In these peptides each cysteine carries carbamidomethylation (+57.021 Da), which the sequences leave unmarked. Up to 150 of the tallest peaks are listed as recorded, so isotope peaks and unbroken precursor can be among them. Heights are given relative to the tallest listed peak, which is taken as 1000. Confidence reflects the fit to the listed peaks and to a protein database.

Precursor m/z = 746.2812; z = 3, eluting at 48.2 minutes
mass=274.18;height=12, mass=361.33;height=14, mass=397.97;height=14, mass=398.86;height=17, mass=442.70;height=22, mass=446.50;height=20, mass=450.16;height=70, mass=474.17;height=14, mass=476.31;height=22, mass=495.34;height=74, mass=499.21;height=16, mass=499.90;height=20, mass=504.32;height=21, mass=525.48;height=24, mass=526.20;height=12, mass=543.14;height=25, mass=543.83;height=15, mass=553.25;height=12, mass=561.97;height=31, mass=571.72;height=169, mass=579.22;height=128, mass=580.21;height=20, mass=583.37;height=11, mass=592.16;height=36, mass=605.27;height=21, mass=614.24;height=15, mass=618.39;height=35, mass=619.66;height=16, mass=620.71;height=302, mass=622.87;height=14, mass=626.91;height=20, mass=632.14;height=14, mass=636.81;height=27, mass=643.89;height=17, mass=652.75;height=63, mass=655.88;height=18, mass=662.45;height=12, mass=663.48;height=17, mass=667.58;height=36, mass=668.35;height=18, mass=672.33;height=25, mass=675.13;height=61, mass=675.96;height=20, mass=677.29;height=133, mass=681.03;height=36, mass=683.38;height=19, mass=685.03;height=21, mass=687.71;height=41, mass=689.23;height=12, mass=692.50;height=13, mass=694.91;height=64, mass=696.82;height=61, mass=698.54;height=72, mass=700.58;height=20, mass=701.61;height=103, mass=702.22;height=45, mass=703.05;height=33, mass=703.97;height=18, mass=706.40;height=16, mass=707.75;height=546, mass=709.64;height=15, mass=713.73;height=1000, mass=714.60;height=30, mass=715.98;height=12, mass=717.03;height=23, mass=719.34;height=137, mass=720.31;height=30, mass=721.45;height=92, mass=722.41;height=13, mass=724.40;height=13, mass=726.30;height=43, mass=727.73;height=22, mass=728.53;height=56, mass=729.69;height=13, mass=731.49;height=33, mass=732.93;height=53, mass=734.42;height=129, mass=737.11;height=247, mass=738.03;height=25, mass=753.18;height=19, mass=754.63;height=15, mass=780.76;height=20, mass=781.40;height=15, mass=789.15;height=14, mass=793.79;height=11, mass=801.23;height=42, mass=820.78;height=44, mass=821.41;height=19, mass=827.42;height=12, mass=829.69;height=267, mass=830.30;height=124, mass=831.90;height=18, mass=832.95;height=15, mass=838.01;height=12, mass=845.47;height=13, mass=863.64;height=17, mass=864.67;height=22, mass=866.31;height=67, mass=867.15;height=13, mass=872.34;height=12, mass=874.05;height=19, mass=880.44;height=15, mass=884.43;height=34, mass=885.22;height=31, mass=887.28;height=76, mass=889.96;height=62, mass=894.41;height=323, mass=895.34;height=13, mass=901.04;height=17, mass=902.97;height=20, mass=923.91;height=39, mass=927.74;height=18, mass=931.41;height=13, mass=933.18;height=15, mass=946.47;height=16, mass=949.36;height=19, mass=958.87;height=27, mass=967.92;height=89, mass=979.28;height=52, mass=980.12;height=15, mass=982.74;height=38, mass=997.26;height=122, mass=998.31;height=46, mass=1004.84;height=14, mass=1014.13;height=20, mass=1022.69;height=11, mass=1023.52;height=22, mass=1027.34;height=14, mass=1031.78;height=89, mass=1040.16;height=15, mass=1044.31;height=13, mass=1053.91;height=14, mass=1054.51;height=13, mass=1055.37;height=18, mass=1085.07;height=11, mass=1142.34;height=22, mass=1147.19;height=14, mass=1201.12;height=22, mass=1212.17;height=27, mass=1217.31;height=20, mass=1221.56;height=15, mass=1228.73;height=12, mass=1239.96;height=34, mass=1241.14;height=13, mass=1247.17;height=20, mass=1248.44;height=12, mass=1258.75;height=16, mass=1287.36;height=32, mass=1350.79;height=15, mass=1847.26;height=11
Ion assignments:
476.31,y(4)
605.27,y(5)
887.28,y(7)
592.16,y(9)^2
620.71,y(10)^2
677.29,y(11)^2
801.23,y(13)^2
829.69,y(14)^2
894.41,y(15)^2
967.92,y(16)^2
450.16,b(4)
579.22,b(5)
737.11,b(7)
884.43,b(8)
997.26,b(9)
543.14,y(9)-H3PO4^2
1142.34,y(10)-H3PO4
571.72,y(10)-H3PO4^2
701.61,y(12)-H3PO4^2
820.78,y(14)-H2O^2
958.87,y(16)-H2O^2
719.34,b(7)-H2O
866.31,b(8)-H2O
889.96,b(16)-H3PO4^2
1031.78,b(18)^2 or y(17)^2
713.73,p-H3PO4^3
580.21,b(5) isotope
738.03,b(7) isotope
867.15,b(8)-H2O isotope
Sequence: SSQFEGTFLGS[Phospho]ES[Phospho]DEDSVR
Conf.: strong, 90%
Alternative assignments: SSQFEGTFLGS[Phospho]ESDEDS[Phospho]VR, very weak, 5%
The fragments leave the site open.
Monoisotopic mass: 2235.8246 Da
Mass error: -1.3 ppm
Intensity explained: 51%
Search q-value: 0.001

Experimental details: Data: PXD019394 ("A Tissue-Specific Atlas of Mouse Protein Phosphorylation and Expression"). The material is from Mus musculus. Sample details: run type: fraction series; material: testis; extract: phosphopeptides, SCX-IMAC enrichment; fraction: 2. The protease here was trypsin. Setup: LTQ Orbitrap, CID. Fragment tolerance: 0.5 m/z.